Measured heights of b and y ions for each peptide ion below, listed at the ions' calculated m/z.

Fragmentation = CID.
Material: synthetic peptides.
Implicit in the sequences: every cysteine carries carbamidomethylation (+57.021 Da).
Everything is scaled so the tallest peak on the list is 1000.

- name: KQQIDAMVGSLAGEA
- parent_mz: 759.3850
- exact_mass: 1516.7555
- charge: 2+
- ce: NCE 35
219.098   4 y2, 257.161   11 b2, 276.119   32 y3, 347.156   71 y4,
385.219   29 b3, 408.208   3 b7^2+, 460.240   77 y5, 486.253   13 b9^2+,
498.303   117 b4, 529.769   25 b10^2+, 547.272   52 y6, 586.311   70 b11^2+,
604.294   360 y7, 613.330   177 b5, 621.829   142 b12^2+, 650.340   140 b13^2+,
684.367   171 b6, 703.362   312 y8, 714.861   1000 b14^2+, 815.408   294 b7,
834.403   107 y9, 905.440   80 y10, 914.476   666 b8, 971.498   64 b9,
1020.467   88 y11, 1058.530   115 b10, 1133.551   32 y12, 1171.614   209 b11,
1242.651   178 b12, 1261.609   23 y13, 1299.673   55 b13, 1389.668   4 y14
//

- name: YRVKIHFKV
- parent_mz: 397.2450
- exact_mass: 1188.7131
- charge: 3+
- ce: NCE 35
118.086   76 y1, 197.128   6 y3^2+, 246.181   46 y2, 265.658   325 y4^2+,
274.171   47 b4^2+, 320.172   121 b2, 322.200   357 y5^2+, 330.713   232 b5^2+,
386.247   146 y6^2+, 393.250   4 y3, 419.240   30 b3, 435.782   22 y7^2+,
472.777   329 b7^2+, 530.309   208 y4, 536.824   1000 b8^2+, 547.335   317 b4,
643.393   69 y5, 660.419   92 b5, 771.488   11 y6, 797.478   72 b6,
944.547   17 b7
//

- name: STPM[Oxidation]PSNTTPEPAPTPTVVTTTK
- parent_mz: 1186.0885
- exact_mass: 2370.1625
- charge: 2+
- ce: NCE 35
349.208   7 y3, 433.175   12 b4, 450.256   58 y4, 530.228   3 b5,
549.324   61 y5, 606.845   2 y12^2+, 617.260   8 b6, 648.393   21 y6,
671.367   2 y13^2+, 731.303   14 b7, 749.440   5 y7, 770.417   6 y15^2+,
832.351   24 b8, 846.493   156 y8, 877.962   1 y17^2+, 921.478   2 y18^2+,
933.398   91 b9, 947.541   20 y9, 1030.451   6 b10, 1044.594   313 y10,
1115.631   23 y11, 1142.573   77 y22^2+, 1159.494   196 b11, 1212.683   417 y12,
1256.546   8 b12, 1327.583   70 b13, 1341.726   20 y13, 1424.636   3 b14,
1438.779   1000 y14, 1525.684   49 b15, 1539.826   211 y15, 1622.737   10 b16,
1640.874   124 y16, 1723.784   12 b17, 1754.917   38 y17, 1822.853   35 b18,
1841.949   9 y18, 1921.921   60 b19, 1939.002   100 y19
//

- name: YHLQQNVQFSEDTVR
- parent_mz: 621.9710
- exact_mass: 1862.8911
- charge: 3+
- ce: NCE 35
175.119   8 y1, 188.121   3 y3^2+, 207.610   17 b3^2+, 274.187   65 y2,
301.130   49 b2, 310.156   9 y5^2+, 335.669   11 b5^2+, 353.672   51 y6^2+,
375.235   186 y3, 392.690   164 b6^2+, 414.214   41 b3, 427.206   263 y7^2+,
442.225   901 b7^2+, 490.262   345 y4, 491.235   576 y8^2+, 506.254   645 b8^2+,
540.770   120 y9^2+, 542.272   234 b4, 579.788   812 b9^2+, 661.820   62 y11^2+,
670.331   223 b5, 687.826   182 b11^2+, 706.337   700 y6, 725.850   45 y12^2+,
745.339   80 b12^2+, 782.392   56 y13^2+, 784.374   293 b6, 795.863   74 b13^2+,
845.397   79 b14^2+, 850.921   40 y14^2+, 853.405   1000 y7, 883.442   282 b7,
981.464   829 y8, 1011.501   214 b8, 1080.532   52 y9, 1158.569   22 b9,
1194.575   1 y10, 1245.601   2 b10
//

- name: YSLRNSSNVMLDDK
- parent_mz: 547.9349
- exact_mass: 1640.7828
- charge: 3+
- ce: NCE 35
189.087   12 y3^2+, 251.103   52 b2, 262.140   184 y2, 311.149   62 y5^2+,
317.669   18 b5^2+, 360.683   51 y6^2+, 361.185   51 b6^2+, 364.187   26 b3,
377.167   93 y3, 404.701   72 b7^2+, 461.723   196 b8^2+, 490.251   406 y4,
511.257   510 b9^2+, 520.288   150 b4, 561.758   12 y10^2+, 576.777   65 b10^2+,
621.291   1000 y5, 633.319   57 b11^2+, 634.331   58 b5, 639.809   89 y11^2+,
690.832   263 b12^2+, 696.351   370 y12^2+, 720.360   265 y6, 721.363   134 b6,
739.867   232 y13^2+, 748.346   66 b13^2+, 808.395   88 b7, 834.403   240 y7,
921.435   36 y8, 922.438   142 b8, 1008.467   9 y9, 1021.506   85 b9,
1122.510   3 y10, 1152.547   3 b10, 1265.631   2 b11
//

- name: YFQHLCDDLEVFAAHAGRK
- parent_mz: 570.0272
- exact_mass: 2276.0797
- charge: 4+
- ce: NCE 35
180.621   3 y3^2+, 190.115   3 y5^3+, 216.140   6 y4^2+, 284.669   173 y5^2+,
286.496   30 y8^3+, 288.632   26 b4^2+, 303.214   22 y2, 311.139   214 b2,
319.519   22 y9^3+, 320.188   50 y6^2+, 345.174   31 b5^2+, 355.706   77 y7^2+,
360.235   57 y3, 362.533   23 y10^3+, 400.228   86 y11^3+, 425.189   98 b6^2+,
429.241   360 y8^2+, 431.272   75 y4, 438.570   16 y12^3+, 439.198   53 b3,
478.775   653 y9^2+, 482.703   164 b7^2+, 530.256   120 y14^3+, 543.296   1000 y10^2+,
576.257   39 b4, 596.758   215 b9^2+, 599.838   243 y11^2+, 613.637   343 y16^3+,
616.279   38 b15^3+, 639.369   84 y6, 639.958   56 b16^3+, 656.323   948 y17^3+,
657.352   588 y12^2+, 658.965   61 b17^3+, 661.280   232 b10^2+, 689.341   86 b5,
710.406   99 y7, 710.814   99 b11^2+, 714.865   548 y13^2+, 784.348   18 b12^2+,
794.880   297 y14^2+, 849.371   35 b6, 851.422   177 y15^2+, 855.385   11 b14^2+,
857.474   24 y8, 919.952   52 y16^2+, 923.914   4 b15^2+, 956.542   6 y9,
959.433   8 b16^2+, 964.398   34 b7, 987.944   13 b17^2+, 1057.516   1 y18^2+,
1079.425   128 b8, 1085.585   1 y10, 1192.509   40 b9, 1198.669   1 y11,
1313.696   1 y12, 1321.552   23 b10, 1420.620   2 b11
//

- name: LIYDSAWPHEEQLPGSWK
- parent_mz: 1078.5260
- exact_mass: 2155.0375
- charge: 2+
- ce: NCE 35
333.192   11 y2, 390.239   3 b3, 420.224   14 y3, 477.246   14 y4,
505.266   40 b4, 537.267   3 y9^2+, 542.267   5 b9^2+, 574.298   317 y5,
592.298   10 b5, 605.796   20 y10^2+, 654.323   56 y11^2+, 663.335   65 b6,
671.309   4 b11^2+, 687.382   69 y6, 735.338   30 b12^2+, 747.362   24 y12^2+,
782.881   14 y13^2+, 791.880   2 b13^2+, 815.441   30 y7, 826.397   135 y14^2+,
840.407   5 b14^2+, 849.414   117 b7, 868.918   1 b15^2+, 912.434   10 b16^2+,
944.484   74 y8, 946.467   23 b8, 965.442   128 y16^2+, 1005.473   20 b17^2+,
1021.984   19 y17^2+, 1073.526   1 y9, 1083.526   2 b9, 1210.585   67 y10,
1212.568   58 b10, 1307.638   1000 y11, 1341.611   32 b11, 1469.670   68 b12,
1493.717   146 y12, 1564.754   42 y13, 1582.754   294 b13, 1651.786   20 y14,
1679.806   11 b14, 1736.828   8 b15, 1766.813   7 y15, 1823.860   10 b16,
1929.877   4 y16
//

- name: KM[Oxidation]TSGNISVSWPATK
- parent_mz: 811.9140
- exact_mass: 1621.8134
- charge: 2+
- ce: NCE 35
248.160   56 y2, 276.138   50 b2, 319.198   38 y3, 377.185   17 b3,
394.719   11 y7^2+, 416.250   1000 y4, 418.203   11 b8^2+, 438.235   57 y8^2+,
464.217   11 b4, 467.737   6 b9^2+, 511.253   14 b10^2+, 521.239   36 b5,
580.309   13 y11^2+, 602.330   253 y5, 604.292   27 b11^2+, 635.282   40 b6,
652.819   11 b12^2+, 674.349   29 y13^2+, 688.337   20 b13^2+, 689.362   561 y6,
738.861   185 b14^2+, 747.867   156 y14^2+, 748.366   296 b7, 788.430   177 y7,
835.398   63 b8, 875.462   734 y8, 934.466   205 b9, 988.546   181 y9,
1021.498   133 b10, 1102.589   81 y10, 1159.611   172 y11, 1207.578   556 b11,
1246.643   178 y12, 1304.630   21 b12, 1347.690   364 y13, 1375.667   78 b13,
1476.715   49 b14, 1494.726   164 y14
//

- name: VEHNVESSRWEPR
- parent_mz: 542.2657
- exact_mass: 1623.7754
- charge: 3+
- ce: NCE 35
175.119   62 y1, 183.592   49 b3^2+, 201.111   87 y3^2+, 229.118   66 b2,
240.614   24 b4^2+, 272.172   643 y2, 290.148   8 b5^2+, 294.150   29 y4^2+,
354.669   9 b6^2+, 366.177   132 b3, 372.201   30 y5^2+, 398.185   17 b7^2+,
401.214   15 y3, 415.717   27 y6^2+, 459.233   180 y7^2+, 480.220   84 b4,
519.752   90 b9^2+, 523.754   171 y8^2+, 573.289   166 y9^2+, 579.289   79 b5,
587.294   48 y4, 612.791   53 b10^2+, 630.310   546 y10^2+, 677.313   1000 b11^2+,
698.839   981 y11^2+, 708.331   67 b6, 743.395   30 y5, 763.361   122 y12^2+,
795.363   21 b7, 830.427   7 y6, 882.395   10 b8, 917.459   3 y7,
1038.496   20 b9, 1046.501   1 y8, 1145.570   1 y9, 1224.576   6 b10,
1525.714   1 y12
//

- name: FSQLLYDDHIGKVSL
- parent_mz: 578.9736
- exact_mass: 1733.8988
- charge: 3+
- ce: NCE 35
219.134   31 y2, 235.108   94 b2, 252.163   1 y5^2+, 318.202   11 y3,
363.166   96 b3, 377.235   80 y7^2+, 434.748   164 y8^2+, 446.297   17 y4,
476.250   114 b4, 492.261   133 y9^2+, 503.319   122 y5, 560.259   34 b9^2+,
573.793   12 y10^2+, 589.334   68 b5, 616.403   61 y6, 630.335   567 y11^2+,
645.312   21 b11^2+, 686.877   1000 y12^2+, 709.359   15 b12^2+, 750.906   779 y13^2+,
752.398   276 b6, 753.462   54 y7, 758.893   22 b13^2+, 794.422   445 y14^2+,
802.409   80 b14^2+, 867.425   23 b7, 868.489   31 y8, 982.452   7 b8,
983.516   15 y9, 1119.510   4 b9, 1146.579   10 y10, 1232.595   1 b10,
1259.663   3 y11, 1289.616   1 b11, 1372.747   1 y12
//

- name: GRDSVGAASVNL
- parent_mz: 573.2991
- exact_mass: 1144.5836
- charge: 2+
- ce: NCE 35
214.130   63 b2, 246.145   440 y2, 322.162   7 b7^2+, 329.157   29 b3,
345.213   109 y3, 357.680   23 b8^2+, 401.196   47 b9^2+, 416.189   51 b4,
432.245   270 y4, 450.730   144 b10^2+, 503.282   227 y5, 507.752   980 b11^2+,
515.257   437 b5, 544.788   172 y11^2+, 572.279   1 b6, 631.341   188 y7,
643.316   382 b7, 714.353   587 b8, 730.409   34 y8, 801.385   245 b9,
817.441   6 y9, 900.453   1000 b10, 932.468   10 y10, 1014.496   25 b11,
1088.569   2 y11
//